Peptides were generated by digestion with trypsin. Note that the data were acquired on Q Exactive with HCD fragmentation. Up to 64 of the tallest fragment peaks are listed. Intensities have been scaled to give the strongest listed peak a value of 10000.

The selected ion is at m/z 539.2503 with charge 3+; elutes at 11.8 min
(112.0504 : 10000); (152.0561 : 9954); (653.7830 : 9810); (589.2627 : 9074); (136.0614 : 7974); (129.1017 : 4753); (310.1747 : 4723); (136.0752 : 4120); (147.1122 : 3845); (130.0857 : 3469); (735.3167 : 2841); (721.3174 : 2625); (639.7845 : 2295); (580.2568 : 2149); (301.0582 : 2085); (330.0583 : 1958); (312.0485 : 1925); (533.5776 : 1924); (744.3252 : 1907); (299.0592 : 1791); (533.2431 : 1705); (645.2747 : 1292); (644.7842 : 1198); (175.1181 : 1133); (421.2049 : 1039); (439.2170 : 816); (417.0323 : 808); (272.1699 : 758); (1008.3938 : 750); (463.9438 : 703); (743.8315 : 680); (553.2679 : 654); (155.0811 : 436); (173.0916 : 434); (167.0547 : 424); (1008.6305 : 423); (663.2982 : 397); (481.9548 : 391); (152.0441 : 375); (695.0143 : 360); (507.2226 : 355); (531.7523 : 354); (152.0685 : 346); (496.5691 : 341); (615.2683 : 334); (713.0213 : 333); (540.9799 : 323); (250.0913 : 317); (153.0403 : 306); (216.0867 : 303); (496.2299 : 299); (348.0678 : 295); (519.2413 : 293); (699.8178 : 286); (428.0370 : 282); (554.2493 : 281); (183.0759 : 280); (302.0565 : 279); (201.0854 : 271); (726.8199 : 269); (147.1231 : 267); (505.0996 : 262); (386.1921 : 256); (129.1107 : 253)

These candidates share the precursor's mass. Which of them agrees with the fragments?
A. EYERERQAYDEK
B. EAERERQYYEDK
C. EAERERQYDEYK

Selected: C, EAERERQYDEYK. For the b and y ions, the match counts are 5 for A, 7 for B and 11 for C.

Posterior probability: 0.99
Assigned peaks:
- y1-H2O, 129.1017
- y1-NH3, 130.0857
- imm Y, 136.0752
- y1, 147.1122
- a2, 173.0916
- b2-H2O, 183.0759
- b2, 201.0854
- y2, 310.1747
- b6++, 386.1921
- y3-H2O, 421.2049
- y3, 439.2170
- y11+++, 496.2299
- y11+++ M+1, 496.5691
- b8++, 531.7523
- prec-H2O+++, 533.2431
- prec-NH3+++, 533.5776
- y4, 554.2493
- b9-H2O++, 580.2568
- b9++, 589.2627
- b5, 615.2683
- b10-H2O++, 644.7842
- b10-NH3++, 645.2747
- b10++, 653.7830
- y10-NH3++, 699.8178
- b11++, 735.3167